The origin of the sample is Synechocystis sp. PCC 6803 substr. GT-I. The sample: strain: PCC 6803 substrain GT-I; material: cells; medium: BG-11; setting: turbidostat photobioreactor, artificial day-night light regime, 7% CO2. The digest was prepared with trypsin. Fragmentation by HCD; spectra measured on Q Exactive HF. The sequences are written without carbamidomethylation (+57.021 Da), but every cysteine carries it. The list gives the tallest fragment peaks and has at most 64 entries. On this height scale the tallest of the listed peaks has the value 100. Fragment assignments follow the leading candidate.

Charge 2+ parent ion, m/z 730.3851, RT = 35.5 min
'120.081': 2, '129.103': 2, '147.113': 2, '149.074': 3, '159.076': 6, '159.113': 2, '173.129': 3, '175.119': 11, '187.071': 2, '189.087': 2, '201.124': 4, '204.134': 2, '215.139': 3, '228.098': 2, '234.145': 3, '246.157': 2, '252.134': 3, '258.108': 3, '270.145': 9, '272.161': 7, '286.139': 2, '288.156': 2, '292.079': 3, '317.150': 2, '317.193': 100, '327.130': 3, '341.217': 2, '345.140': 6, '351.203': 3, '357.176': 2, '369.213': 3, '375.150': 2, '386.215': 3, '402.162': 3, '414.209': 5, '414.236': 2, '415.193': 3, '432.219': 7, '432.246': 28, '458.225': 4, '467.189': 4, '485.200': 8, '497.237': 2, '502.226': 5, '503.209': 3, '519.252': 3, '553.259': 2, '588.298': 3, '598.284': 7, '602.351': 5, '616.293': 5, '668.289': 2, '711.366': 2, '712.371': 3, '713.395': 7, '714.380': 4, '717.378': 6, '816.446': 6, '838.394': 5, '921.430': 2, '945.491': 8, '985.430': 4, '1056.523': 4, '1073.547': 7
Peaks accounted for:
m/z 432.246: y4
m/z 270.145: b3-H2O
m/z 945.491: y9
m/z 1073.547: y10
m/z 816.446: y8
m/z 717.378: y7
m/z 602.351: y6
m/z 201.124: b2
m/z 1056.523: y10-NH3
m/z 369.213: b4-H2O
m/z 173.129: a2
m/z 234.145: y2
m/z 414.236: y4-H2O
m/z 147.113: y1
m/z 288.156: b3
m/z 357.176: int(VQE)
m/z 129.103: y1-H2O
m/z 286.139: int(DGI)
Proposed sequence: LSSVQEVDGIPTSK
Chance of being right: 0.99
Alternatives: none close
PTMs: none | Elemental formula: C62H106N16O24 | Monoisotopic mass: 1458.7566 Da | Precursor error: -0.6 ppm | Bonds covered: 10 of 13 | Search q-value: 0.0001 | From protein: Protein MrgA (mrgA, P73321) | Location: 88-101 | Organism: Synechocystis sp. | Measured neutral mass: 1458.756 Da